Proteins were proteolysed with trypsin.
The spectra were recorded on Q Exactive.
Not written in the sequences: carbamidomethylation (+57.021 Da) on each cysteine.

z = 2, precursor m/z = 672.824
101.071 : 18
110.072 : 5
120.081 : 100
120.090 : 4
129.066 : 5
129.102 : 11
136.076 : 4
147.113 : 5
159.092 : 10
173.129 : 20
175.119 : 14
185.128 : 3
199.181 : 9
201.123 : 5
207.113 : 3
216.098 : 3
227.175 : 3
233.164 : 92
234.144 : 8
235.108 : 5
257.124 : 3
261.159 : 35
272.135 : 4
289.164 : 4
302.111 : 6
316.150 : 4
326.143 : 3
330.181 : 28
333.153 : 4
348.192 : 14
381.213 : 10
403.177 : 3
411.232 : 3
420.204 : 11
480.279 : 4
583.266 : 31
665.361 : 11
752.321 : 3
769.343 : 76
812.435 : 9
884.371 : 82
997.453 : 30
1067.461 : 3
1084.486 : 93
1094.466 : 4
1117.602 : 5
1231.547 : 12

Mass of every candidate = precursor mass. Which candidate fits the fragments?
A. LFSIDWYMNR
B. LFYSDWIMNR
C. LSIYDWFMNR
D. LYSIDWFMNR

Option A, LFSIDWYMNR. Matches (b and y ions) = 11 for A, 6 for B, 5 for C and 4 for D.

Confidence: high
Ions assigned: 175.119 (y1); 289.164 (y2); 420.204 (y3); 583.266 (y4); 769.343 (y5); 884.371 (y6); 997.453 (y7); 1084.486 (y8); 1231.547 (y9); 261.159 (b2); 348.192 (b3); 272.135 (y2-NH3); 403.177 (y3-NH3); 752.321 (y5-NH3); 1067.461 (y8-NH3); 330.181 (b3-H2O); 233.164 (a2); 173.129 (int SI-CO); 201.123 (int SI); 207.113 (int FS-CO); 235.108 (int FS); 302.111 (int DW); 316.150 (int SID); 120.081 (imm(F)); 136.076 (imm(Y)); 159.092 (imm(W))